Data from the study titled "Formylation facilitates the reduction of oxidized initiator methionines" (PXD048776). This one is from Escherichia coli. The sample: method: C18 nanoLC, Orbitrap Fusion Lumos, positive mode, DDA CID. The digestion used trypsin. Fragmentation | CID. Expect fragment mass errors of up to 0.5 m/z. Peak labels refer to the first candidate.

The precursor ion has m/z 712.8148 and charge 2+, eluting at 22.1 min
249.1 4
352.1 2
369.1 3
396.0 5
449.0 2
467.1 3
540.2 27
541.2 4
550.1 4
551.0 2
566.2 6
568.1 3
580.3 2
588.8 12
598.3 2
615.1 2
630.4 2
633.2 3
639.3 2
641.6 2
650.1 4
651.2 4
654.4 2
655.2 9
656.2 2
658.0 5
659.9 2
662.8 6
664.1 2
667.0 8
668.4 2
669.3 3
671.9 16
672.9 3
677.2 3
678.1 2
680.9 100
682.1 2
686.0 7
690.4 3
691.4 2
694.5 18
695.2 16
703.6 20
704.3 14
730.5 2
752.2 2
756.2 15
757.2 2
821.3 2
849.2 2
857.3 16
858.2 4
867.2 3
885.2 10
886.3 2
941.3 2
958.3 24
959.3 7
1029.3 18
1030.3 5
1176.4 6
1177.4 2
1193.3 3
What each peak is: 369.1 y3 | 540.2 y5 | 655.2 y6 | 756.2 y7 | 857.3 y8 | 958.3 y9 | 1029.3 y10 | 588.8 y11^2 | 249.1 b2 | 396.0 b3 | 467.1 b4 | 568.1 b5 | 669.3 b6 | 885.2 b8 | 1193.3 b11 | 449.0 b4-H2O | 550.1 b5-H2O | 752.2 b7-H2O | 867.2 b8-H2O | 703.6 parent-H2O^2 | 541.2 y5 isotope | 551.0 b5-H2O isotope | 656.2 y6 isotope | 757.2 y7 isotope | 858.2 y8 isotope | 886.3 b8 isotope | 959.3 y9 isotope | 1030.3 y10 isotope
ID: M[+15.9949]TFATTTDGNHGR (0.99)
Mods: oxidation on M1
Formula: C57H89N19O22S
Calculated mass: 1423.6150 Da
Explained intensity: 46%
Source protein: Diaminopropionate ammonia-lyase (ygeX, P66901)
Location: 113-125
Taxon: Escherichia coli
Observed mass: 1423.615 Da
Residues whose order the peaks leave open: M1-T2, G9-N10, G12-R13